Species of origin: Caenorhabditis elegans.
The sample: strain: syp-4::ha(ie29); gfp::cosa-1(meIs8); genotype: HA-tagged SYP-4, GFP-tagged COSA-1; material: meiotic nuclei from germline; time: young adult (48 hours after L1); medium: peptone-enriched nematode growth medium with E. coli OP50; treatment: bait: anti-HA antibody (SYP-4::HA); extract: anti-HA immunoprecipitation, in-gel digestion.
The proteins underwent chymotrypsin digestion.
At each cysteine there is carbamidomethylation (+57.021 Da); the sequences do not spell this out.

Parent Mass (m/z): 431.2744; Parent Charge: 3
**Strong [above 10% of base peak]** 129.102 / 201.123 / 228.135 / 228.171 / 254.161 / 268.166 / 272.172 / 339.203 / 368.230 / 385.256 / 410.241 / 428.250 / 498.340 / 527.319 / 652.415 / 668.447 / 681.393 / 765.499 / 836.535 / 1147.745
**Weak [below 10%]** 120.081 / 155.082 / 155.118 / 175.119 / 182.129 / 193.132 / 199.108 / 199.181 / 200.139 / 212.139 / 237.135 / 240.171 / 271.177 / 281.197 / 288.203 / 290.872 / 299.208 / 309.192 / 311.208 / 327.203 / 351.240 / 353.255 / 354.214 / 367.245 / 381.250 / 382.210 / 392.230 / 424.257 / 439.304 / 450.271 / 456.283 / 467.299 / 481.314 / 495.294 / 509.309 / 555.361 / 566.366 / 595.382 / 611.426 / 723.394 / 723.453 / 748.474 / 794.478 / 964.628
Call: VEVKAPGIIPRL (confidence 0.99)
PTMs: none
Molecular formula: C60H106N16O15
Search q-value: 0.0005
Source protein: ATP synthase subunit alpha, mitochondrial (atp-1, Q9XXK1)
Residues: 157-168
Organism: Caenorhabditis elegans
Neutral mass: 1290.801 Da
Peptide ends: one end was not made by the enzyme
Annotated peaks: internal PG = 155.082, y(3)^2 = 193.132, internal KA = 200.139, a(2) = 201.123, internal VK = 228.171, internal PR = 254.161, internal PGI = 268.166, y(2)-NH3 = 271.177, y(2) = 288.203, internal VKA = 299.208, internal APGI = 339.203, internal KAPG = 354.214, y(3)-H2O = 367.245, y(3)-NH3 = 368.230, internal PGII = 381.250, y(3) = 385.256, internal EVKA = 428.250, b(4) = 456.283, y(4)-NH3 = 481.314, y(4) = 498.340, b(5)-H2O = 509.309, b(5) = 527.319, y(5) = 611.426, y(6) = 668.447, b(7) = 681.393, y(7)-NH3 = 748.474, y(7) = 765.499, b(8) = 794.478, y(8) = 836.535, y(9) = 964.628